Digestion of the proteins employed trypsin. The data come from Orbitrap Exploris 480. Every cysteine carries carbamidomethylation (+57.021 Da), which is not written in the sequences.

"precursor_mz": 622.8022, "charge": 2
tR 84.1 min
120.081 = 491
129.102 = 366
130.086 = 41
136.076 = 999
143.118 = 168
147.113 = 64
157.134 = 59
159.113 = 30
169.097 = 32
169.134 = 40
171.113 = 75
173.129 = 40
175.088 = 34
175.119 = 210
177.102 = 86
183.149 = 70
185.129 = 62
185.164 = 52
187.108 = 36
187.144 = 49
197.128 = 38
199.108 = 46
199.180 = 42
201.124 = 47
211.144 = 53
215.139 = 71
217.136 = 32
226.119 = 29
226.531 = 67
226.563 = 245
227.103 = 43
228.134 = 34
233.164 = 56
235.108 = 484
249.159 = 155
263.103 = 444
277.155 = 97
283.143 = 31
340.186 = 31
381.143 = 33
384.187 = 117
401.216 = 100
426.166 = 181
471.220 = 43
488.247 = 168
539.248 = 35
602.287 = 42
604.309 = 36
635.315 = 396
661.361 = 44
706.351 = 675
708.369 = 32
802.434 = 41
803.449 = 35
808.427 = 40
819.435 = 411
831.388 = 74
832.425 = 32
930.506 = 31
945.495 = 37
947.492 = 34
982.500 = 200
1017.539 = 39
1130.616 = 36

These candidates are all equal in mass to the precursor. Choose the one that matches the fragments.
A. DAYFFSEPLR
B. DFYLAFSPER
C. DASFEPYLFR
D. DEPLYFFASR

Answer: B, DFYLAFSPER. Matches among the b and y ions: 1 for A, 10 for B, 1 for C and 1 for D.

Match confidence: near certain
Annotation: 175.119 -> y1+ +R, 401.216 -> y3+ +PE, 488.247 -> y4+ +S, 635.315 -> y5+ +F, 706.351 -> y6+ +A, 819.435 -> y7+ +L, 982.500 -> y8+ +Y, 263.103 -> b2+ +DF, 426.166 -> b3+ +Y, 539.248 -> b4+ +L, 384.187 -> y3-NH3+, 471.220 -> y4-NH3+, 235.108 -> a2+, 157.134 -> int(LA-CO), 185.129 -> int(LA), 199.108 -> int(PE-CO), 227.103 -> int(PE), 249.159 -> int(YL-CO), 277.155 -> int(YL), 120.081 -> immonium F, 136.076 -> immonium Y